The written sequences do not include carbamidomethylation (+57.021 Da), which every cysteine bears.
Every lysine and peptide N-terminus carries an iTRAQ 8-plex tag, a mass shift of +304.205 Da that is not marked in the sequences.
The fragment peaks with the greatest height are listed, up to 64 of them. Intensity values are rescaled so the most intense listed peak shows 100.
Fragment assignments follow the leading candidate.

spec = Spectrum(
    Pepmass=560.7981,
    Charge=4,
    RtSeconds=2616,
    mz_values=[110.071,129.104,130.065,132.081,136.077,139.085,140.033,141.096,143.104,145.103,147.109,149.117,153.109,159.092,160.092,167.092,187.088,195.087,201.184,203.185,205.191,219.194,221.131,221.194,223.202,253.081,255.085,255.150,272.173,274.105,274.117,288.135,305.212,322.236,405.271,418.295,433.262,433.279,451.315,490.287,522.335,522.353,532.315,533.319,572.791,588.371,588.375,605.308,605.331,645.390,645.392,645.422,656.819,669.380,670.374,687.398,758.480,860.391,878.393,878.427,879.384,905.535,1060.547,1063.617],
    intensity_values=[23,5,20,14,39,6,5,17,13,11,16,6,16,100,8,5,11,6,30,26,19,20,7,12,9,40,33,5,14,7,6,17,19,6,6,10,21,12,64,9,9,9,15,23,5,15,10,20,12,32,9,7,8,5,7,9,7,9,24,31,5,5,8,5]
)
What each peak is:
m/z 451.32: y1 +K
m/z 588.38: y2 +H
m/z 645.39: y3 +G
m/z 758.48: y4 +L
m/z 905.54: y5 +F
m/z 1063.62: y7 +GT
m/z 532.32: y7++
m/z 433.28: b1 +Q
m/z 490.29: b2 +G
m/z 605.31: b3 +D
m/z 878.43: b6 +TGD
m/z 860.39: b6-H2O
m/z 405.27: a1
m/z 274.11: int. GDT
m/z 110.07: Imm-H
m/z 159.09: Imm-W
m/z 305.21: cleaved tag
Best candidate: QGDTGDWIGTFLGHK
Confidence: 0.99
Modifications: only the fixed ones | Formula: C87[13C]14H154N26[15N]2O29 | Source protein: Serine-threonine kinase receptor-associated protein (Strap, Q9Z1Z2) | Observed mass: 2239.163 Da

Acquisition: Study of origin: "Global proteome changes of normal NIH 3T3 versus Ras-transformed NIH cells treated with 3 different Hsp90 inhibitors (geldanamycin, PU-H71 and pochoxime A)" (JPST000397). Species sampled: Mus musculus. Sample conditions: material: cultured fibroblast cells; time: 24 h treatment; medium: DMEM with 10% fetal bovine serum; mixed in run: normal NIH-3T3 and Ras-transformed NIH-3T3 cells treated with vehicle (DMSO), geldanamycin, PU-H71 or pochoxime A. The proteins had been digested by trypsin. Instrument for these spectra: TripleTOF 5600.